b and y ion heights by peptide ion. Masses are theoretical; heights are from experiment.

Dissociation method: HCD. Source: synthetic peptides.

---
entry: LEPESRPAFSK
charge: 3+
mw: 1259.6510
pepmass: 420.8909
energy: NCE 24
mz: [147.113, 234.145, 243.134, 340.187, 396.722, 461.243, 509.769, 574.291, 792.436, 921.479]
ab: [2, 2, 14, 18, 5, 2, 100, 2, 3, 1]
ann: ["y1", "y2", "b2", "b3", "y7²⁺", "y8²⁺", "y9²⁺", "y10²⁺", "y7", "y8"]

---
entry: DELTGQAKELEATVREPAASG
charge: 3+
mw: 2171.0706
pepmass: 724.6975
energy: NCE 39
mz: [163.071, 234.108, 245.077, 358.161, 402.198, 459.209, 516.230, 644.289, 687.342, 715.326, 786.410, 821.426, 857.442, 887.458, 907.966, 934.473, 958.495, 972.463, 1087.538, 1200.622, 1329.664]
ab: [58, 5, 100, 23, 6, 10, 3, 3, 11, 6, 10, 4, 3, 12, 2, 3, 19, 11, 10, 9, 6]
ann: ["y2", "y3", "b2", "b3", "y5", "b4", "b5", "b6", "y7", "b7", "y8", "b15²⁺", "y17²⁺", "y9", "y18²⁺", "b17²⁺", "y10", "b9", "y11", "y12", "y13"]

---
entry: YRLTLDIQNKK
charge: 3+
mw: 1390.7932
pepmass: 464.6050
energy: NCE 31
mz: [147.113, 217.132, 259.158, 267.655, 275.208, 315.700, 320.172, 373.214, 381.711, 389.251, 433.256, 517.309, 534.303, 623.351, 630.393, 647.388, 745.420, 762.414, 858.504, 875.499, 1003.557]
ab: [35, 29, 5, 9, 10, 41, 8, 13, 14, 23, 12, 43, 57, 3, 25, 16, 29, 100, 3, 8, 2]
ann: ["y1", "b3²⁺", "y4²⁺", "b4²⁺", "y2", "y5²⁺", "b2", "y6²⁺", "b6²⁺", "y3", "b3", "y4", "b4", "b10²⁺", "y5", "b5", "y6", "b6", "y7", "b7", "b8"]

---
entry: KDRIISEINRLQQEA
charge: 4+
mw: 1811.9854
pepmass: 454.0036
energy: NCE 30
mz: [219.098, 257.161, 313.703, 347.156, 357.219, 400.230, 409.239, 421.740, 446.933, 478.282, 489.619, 513.314, 532.306, 535.304, 575.320, 613.354, 626.398, 669.896, 733.926, 797.955, 842.473]
ab: [3, 2, 8, 2, 8, 4, 23, 43, 31, 18, 100, 5, 27, 3, 9, 20, 9, 29, 92, 22, 12]
ann: ["y2", "b4²⁺", "b5²⁺", "y3", "b6²⁺", "b3", "b10³⁺", "b7²⁺", "b11³⁺", "b8²⁺", "b12³⁺", "b4", "b13³⁺", "b9²⁺", "b14³⁺", "b10²⁺", "b5", "b11²⁺", "b12²⁺", "b13²⁺", "b7"]

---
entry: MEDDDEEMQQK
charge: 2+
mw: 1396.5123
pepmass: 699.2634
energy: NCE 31
mz: [147.113, 261.090, 275.171, 376.117, 403.230, 491.144, 534.270, 606.171, 663.313, 735.214, 792.356, 864.256, 907.383, 1022.410, 1137.436, 1266.479]
ab: [10, 59, 16, 14, 13, 7, 34, 5, 28, 8, 24, 7, 25, 30, 100, 34]
ann: ["y1", "b2", "y2", "b3", "y3", "b4", "y4", "b5", "y5", "b6", "y6", "b7", "y7", "y8", "y9", "y10"]

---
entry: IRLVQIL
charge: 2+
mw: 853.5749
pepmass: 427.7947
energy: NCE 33
mz: [132.102, 245.186, 270.192, 305.705, 383.277, 482.345, 610.404, 723.488]
ab: [24, 9, 5, 5, 6, 38, 100, 17]
ann: ["y1", "y2", "b2", "b5²⁺", "b3", "b4", "b5", "b6"]

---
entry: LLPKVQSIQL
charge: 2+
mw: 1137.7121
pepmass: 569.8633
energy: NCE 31
mz: [132.102, 227.175, 260.160, 456.779, 513.321, 766.482, 879.566, 912.551]
ab: [16, 41, 39, 17, 8, 21, 24, 100]
ann: ["y1", "b2", "y2", "y8²⁺", "y9²⁺", "b7", "b8", "y8"]

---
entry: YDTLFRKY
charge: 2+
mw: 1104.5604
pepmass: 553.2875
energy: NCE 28
mz: [182.081, 279.098, 310.176, 363.719, 380.145, 414.242, 462.751, 466.277, 471.756, 613.346, 726.430, 796.399, 827.477, 924.494, 942.504]
ab: [63, 62, 15, 6, 30, 76, 12, 13, 57, 79, 52, 9, 100, 20, 63]
ann: ["y1", "b2", "y2", "y5²⁺", "b3", "y6²⁺", "b7²⁺", "y3", "y7²⁺", "y4", "y5", "b6", "y6", "b7", "y7"]

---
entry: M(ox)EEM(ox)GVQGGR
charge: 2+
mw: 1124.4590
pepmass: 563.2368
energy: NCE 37
mz: [175.119, 232.140, 277.085, 289.162, 406.128, 417.220, 489.719, 516.289, 553.163, 573.310, 720.346, 849.388, 978.431]
ab: [19, 7, 42, 66, 31, 86, 2, 19, 2, 100, 36, 28, 9]
ann: ["y1", "y2", "b2", "y3", "b3", "y4", "y9²⁺", "y5", "b4", "y6", "y7", "y8", "y9"]